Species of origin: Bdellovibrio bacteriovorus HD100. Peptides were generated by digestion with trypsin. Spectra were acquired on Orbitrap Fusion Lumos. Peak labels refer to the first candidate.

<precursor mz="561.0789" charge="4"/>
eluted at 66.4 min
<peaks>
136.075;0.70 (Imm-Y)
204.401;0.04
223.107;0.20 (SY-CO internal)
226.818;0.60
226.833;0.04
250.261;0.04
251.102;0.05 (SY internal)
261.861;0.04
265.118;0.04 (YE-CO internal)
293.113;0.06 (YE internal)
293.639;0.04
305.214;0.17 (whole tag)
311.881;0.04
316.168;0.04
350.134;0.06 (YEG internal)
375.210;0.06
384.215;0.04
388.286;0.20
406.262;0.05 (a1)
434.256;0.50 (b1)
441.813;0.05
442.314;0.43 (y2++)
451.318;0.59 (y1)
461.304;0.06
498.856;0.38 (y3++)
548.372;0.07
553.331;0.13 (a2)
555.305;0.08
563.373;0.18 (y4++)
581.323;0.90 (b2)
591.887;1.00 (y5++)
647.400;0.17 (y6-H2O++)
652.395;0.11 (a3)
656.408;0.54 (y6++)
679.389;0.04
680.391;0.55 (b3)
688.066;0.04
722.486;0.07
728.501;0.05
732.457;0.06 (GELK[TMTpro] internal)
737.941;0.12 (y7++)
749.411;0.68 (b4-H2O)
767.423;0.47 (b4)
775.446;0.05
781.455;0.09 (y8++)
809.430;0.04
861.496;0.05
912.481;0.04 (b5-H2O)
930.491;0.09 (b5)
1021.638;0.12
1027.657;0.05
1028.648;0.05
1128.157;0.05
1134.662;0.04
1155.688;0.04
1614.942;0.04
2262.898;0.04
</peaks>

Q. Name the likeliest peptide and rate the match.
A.
- [TMTpro]-EFVSYEGELK[TMTpro]K[TMTpro] [0.99]

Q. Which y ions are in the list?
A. y1, y2, y3, y4, y5, y6, y7 and y8.

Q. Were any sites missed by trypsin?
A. 1 (after K10).

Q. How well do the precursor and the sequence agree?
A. Calculated m/z 561.0791 implies an error of -0.4 ppm.

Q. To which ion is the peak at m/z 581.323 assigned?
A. You are looking at b2 at m/z 581.323, which corresponds to the first 2 residues (EF), charge 1+.